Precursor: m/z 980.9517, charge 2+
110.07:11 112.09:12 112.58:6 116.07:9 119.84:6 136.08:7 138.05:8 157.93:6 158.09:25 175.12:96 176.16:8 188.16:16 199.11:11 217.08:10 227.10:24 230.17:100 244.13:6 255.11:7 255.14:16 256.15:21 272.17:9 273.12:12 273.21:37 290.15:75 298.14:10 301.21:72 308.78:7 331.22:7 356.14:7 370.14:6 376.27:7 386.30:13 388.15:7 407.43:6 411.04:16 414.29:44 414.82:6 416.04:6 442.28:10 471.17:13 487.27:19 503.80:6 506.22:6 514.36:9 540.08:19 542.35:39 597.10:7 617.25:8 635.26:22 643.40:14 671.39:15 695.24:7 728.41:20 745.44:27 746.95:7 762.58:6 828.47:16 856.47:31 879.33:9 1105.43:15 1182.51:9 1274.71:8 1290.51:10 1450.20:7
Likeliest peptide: (tmt)-ALQEGQPEEDETDDR
Assignment confidence: 0.99
Next best: none
Modifications: a TMT 6/10/11-plex tag on the N-terminus; Chemical formula: C76[13C]4H126N21[15N]O35; Calculated monoisotopic mass: 1959.8860 Da; Precursor mass error: +1.4 ppm; Matched intensity: 69%; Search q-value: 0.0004; Precursor neutral mass: 1959.889 Da; Residues the ladder does not order: P7-E8, E9-D10, T12-D13
Identified fragments:
112.09 → Imm-R-NH3
158.09 → y1-NH3
175.12 → y1
199.11 → internal PE-CO
217.08 → internal TD
227.10 → internal PE
230.17 → tag ion
273.12 → y2-NH3
273.21 → a1
290.15 → y2
301.21 → b1
356.14 → internal PEE
386.30 → a2
388.15 → y3-NH3
414.29 → b2
471.17 → internal PEED
506.22 → y4
514.36 → a3
542.35 → b3
617.25 → y10^2+
635.26 → y5
643.40 → a4
671.39 → b4
728.41 → b5
828.47 → a6
856.47 → b6
879.33 → y7
1105.43 → y9
1290.51 → y11

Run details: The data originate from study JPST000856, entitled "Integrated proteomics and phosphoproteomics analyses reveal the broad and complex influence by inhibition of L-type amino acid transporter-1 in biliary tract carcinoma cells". The sample was obtained from Homo sapiens. Sample conditions: strain: KKU-100; material: biliary tract cancer cells; extract: whole proteome. The protease used was trypsin. Spectrometer: Q Exactive.